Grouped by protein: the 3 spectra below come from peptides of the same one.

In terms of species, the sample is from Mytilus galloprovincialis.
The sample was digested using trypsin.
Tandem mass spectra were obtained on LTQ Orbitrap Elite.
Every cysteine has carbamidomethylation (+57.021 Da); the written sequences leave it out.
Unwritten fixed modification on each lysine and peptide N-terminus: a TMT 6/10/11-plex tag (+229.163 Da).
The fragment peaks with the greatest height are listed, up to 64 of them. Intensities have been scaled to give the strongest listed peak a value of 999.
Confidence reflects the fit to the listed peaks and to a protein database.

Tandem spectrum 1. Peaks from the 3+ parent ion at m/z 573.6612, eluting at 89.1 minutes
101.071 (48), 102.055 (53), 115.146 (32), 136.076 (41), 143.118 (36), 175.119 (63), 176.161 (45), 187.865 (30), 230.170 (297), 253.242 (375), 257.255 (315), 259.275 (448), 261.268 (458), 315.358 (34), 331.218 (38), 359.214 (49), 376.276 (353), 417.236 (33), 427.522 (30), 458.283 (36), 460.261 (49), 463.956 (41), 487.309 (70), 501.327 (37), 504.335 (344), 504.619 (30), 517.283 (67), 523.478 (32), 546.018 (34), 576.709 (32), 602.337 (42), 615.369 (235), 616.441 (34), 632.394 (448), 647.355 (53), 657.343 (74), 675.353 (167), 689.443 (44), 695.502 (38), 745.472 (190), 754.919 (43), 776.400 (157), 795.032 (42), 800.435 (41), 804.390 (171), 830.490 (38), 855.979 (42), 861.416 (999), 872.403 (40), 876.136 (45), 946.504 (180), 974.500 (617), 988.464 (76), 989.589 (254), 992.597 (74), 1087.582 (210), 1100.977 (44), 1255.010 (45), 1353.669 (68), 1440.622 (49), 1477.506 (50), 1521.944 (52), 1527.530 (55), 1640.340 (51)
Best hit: TEGGTEGIIQQK
Confidence: 0.99
Identified fragments: y1 376.276 | y2 504.335 | y3 632.394 | y4 745.472 | b1 331.218 | b2 460.261 | b3 517.283 | b5 675.353 | b6 804.390 | b7 861.416 | b8 974.500 | b9 1087.582 | y2-NH3 487.309 | y3-NH3 615.369 | b5-H2O 657.343 | a5 647.355 | a6 776.400 | a8 946.504 | immonium Q 101.071 | immonium E 102.055 | whole tag 230.170

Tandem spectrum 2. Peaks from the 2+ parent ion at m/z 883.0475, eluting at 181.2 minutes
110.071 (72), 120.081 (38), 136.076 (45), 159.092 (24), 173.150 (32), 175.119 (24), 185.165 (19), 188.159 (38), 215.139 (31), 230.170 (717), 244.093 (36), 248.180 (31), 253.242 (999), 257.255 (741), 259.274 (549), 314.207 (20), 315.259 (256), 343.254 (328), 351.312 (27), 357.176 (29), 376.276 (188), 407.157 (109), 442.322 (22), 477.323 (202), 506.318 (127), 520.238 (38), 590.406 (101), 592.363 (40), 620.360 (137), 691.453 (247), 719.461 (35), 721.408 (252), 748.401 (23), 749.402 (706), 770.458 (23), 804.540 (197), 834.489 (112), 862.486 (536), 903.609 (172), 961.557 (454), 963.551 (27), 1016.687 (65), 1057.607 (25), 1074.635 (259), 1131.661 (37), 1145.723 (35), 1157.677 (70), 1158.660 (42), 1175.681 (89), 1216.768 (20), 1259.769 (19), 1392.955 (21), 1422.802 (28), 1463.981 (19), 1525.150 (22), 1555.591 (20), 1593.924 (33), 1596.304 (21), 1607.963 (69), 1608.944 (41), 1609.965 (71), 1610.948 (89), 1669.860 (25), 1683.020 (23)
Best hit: LYNEIVITITK
Confidence: 0.99
Identified fragments: y1 376.276 | y2 477.323 | y3 590.406 | y4 691.453 | y5 804.540 | y6 903.609 | y7 1016.687 | y8 1145.723 | y9 1259.769 | b1 343.254 | b2 506.318 | b3 620.360 | b4 749.402 | b5 862.486 | b6 961.557 | b7 1074.635 | b8 1175.681 | b7-NH3 1057.607 | b8-H2O 1157.677 | b8-NH3 1158.660 | a1 315.259 | a3 592.363 | a4 721.408 | a5 834.489 | IT internal 215.139 | NE internal 244.093 | VIT internal 314.207 | NEI internal 357.176 | YNE internal 407.157 | YNEI internal 520.238 | immonium Y 136.076 | whole tag 230.170

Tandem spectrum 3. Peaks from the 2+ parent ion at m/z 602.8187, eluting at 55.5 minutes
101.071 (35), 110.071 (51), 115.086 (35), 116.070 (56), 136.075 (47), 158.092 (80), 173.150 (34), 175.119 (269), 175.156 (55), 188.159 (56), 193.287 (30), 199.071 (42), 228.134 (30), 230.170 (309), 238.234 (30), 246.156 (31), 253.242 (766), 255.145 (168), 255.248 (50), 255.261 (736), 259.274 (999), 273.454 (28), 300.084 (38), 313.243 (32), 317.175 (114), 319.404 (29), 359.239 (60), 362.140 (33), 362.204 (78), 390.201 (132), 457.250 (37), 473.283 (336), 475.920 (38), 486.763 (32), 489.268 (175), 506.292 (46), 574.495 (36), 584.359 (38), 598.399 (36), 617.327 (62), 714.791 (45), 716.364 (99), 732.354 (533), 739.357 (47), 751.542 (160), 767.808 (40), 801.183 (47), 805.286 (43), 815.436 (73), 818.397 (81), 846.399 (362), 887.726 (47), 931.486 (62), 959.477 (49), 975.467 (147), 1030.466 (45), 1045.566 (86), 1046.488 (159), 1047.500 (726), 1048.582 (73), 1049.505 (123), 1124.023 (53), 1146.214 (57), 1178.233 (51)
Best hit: CVQDNLAR
Confidence: 0.99
Identified fragments: y1 175.119 | y2 246.156 | y3 359.239 | y4 473.283 | y6 716.364 | y7 815.436 | b1 390.201 | b2 489.268 | b3 617.327 | b4 732.354 | b5 846.399 | b6 959.477 | y1-NH3 158.092 | a1 362.204 | a5 818.397 | a6 931.486 | immonium Q 101.071 | whole tag 230.170

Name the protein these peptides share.
SCO-spondin (MGAL_10B040589, A0A8B6DPQ0).